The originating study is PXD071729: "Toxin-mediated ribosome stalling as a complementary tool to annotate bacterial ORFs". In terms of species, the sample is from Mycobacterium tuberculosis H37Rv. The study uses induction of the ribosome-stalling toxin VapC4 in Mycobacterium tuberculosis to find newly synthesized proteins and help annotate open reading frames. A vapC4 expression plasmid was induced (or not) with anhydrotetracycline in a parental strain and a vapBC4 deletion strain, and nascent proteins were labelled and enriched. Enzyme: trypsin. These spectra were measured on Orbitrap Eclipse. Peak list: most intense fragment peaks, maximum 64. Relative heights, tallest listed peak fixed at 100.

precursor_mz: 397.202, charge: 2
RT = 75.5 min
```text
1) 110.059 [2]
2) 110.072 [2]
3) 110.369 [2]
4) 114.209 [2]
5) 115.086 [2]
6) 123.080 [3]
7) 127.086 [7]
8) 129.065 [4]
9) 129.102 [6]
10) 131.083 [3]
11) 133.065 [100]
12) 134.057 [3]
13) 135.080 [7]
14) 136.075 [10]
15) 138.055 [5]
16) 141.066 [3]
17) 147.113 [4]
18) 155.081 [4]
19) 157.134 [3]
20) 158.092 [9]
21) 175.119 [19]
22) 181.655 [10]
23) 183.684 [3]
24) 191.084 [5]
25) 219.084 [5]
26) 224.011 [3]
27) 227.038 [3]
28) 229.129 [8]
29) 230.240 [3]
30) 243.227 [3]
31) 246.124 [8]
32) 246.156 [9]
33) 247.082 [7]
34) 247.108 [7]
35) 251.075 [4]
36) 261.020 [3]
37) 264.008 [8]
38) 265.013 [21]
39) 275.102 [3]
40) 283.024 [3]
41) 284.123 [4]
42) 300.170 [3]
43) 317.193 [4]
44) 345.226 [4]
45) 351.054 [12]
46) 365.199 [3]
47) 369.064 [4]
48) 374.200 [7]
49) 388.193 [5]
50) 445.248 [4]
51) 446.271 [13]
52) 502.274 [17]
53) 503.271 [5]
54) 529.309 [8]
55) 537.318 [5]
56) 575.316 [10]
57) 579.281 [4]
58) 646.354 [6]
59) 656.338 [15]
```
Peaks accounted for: 175.119 y1, 502.274 y6, 136.075 imm Y, 246.156 y2, 158.092 y1-NH3, 229.129 y2-NH3, 388.193 prec-H2O²⁺, 317.193 y3, 445.248 y5, 300.170 y3-NH3, 275.102 b2-NH3
Proposed peptide: QYGGAAAR
Confidence: very strong, 99%
Modifications: none
Elemental formula: C33H52N12O11
Calculated mass: 792.3879 Da
Residues the ladder does not order: Q1-Y2, G4-A5
Likely also present: M[Oxidation]AETVAR, 2+, precursor 397.20. Ions: 345.226 y3, 446.271 y4, 575.316 y5, 646.354 y6